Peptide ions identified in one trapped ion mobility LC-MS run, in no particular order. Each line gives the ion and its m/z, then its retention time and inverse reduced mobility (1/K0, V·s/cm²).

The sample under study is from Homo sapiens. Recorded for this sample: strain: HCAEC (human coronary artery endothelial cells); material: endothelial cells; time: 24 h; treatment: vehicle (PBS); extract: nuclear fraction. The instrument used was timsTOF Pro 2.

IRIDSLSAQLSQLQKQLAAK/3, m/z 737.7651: 43.4 min, 1/K0 0.997
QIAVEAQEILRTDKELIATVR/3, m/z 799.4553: 43.4 min, 1/K0 1.015
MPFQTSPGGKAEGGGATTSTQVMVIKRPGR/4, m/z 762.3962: 21.9 min, 1/K0 0.985
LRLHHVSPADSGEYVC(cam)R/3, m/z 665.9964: 13.1 min, 1/K0 0.892
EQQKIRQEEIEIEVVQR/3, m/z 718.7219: 21.1 min, 1/K0 0.912
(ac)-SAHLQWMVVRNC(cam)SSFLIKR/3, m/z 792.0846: 37.5 min, 1/K0 1.013
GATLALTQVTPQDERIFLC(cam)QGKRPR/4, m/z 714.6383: 31.8 min, 1/K0 0.939
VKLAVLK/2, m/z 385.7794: 13.8 min, 1/K0 0.758
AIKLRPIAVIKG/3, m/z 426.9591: 21.5 min, 1/K0 0.820
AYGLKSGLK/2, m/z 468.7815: 10.2 min, 1/K0 0.842
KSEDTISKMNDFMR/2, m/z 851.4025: 19.6 min, 1/K0 1.079
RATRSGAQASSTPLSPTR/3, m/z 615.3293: 7.9 min, 1/K0 0.852
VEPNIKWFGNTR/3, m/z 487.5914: 26.1 min, 1/K0 0.755
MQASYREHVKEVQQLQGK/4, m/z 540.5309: 12.1 min, 1/K0 0.837
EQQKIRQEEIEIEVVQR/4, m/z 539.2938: 21.1 min, 1/K0 0.806
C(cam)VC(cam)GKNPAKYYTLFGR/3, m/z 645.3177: 21.5 min, 1/K0 0.926
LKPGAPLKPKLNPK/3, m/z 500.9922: 10.4 min, 1/K0 0.872
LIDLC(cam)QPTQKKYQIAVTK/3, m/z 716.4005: 24.0 min, 1/K0 0.941
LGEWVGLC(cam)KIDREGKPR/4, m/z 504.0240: 21.4 min, 1/K0 0.778
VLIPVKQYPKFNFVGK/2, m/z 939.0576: 33.8 min, 1/K0 1.153
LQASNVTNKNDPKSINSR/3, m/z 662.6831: 8.8 min, 1/K0 0.926
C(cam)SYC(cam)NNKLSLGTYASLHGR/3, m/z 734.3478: 20.8 min, 1/K0 1.005
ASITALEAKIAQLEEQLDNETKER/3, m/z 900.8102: 47.9 min, 1/K0 1.128
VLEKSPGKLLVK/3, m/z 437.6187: 13.1 min, 1/K0 0.773
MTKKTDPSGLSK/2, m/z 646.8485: 7.0 min, 1/K0 0.928